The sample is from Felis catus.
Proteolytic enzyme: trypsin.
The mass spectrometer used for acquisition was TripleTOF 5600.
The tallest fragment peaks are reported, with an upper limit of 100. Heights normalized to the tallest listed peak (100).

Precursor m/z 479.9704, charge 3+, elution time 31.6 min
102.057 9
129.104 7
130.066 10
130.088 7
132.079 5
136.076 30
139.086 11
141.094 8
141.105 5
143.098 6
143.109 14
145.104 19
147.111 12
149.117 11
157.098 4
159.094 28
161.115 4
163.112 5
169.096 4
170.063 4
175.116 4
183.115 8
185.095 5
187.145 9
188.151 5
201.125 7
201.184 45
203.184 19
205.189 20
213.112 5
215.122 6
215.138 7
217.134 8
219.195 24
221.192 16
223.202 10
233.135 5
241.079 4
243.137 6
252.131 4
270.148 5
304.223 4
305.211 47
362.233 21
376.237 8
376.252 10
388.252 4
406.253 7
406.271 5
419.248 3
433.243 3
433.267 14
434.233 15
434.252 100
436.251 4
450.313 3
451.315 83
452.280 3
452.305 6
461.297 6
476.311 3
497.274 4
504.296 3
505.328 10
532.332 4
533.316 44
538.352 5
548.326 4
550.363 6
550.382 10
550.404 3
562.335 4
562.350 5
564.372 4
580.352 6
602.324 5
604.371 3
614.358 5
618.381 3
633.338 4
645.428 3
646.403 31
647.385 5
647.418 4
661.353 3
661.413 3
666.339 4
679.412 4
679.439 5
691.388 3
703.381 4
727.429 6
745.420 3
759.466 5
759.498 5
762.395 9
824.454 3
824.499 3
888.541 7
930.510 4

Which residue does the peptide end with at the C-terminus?
K, that is, lysine.

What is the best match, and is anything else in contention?
[iTRAQ8plex]-EVLLEVK[iTRAQ8plex]
Estimated confidence: probable
Alternatives: none

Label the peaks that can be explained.
451.315	y_1
550.382	y_2
679.439	y_3
434.252	b_1
533.316	b_2
646.403	b_3
759.498	b_4
888.541	b_5
661.413	y_3-H2O
388.252	y_4-NH3²⁺
406.253	a_1
505.328	a_2
305.211	whole tag

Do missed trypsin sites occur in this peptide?
None present.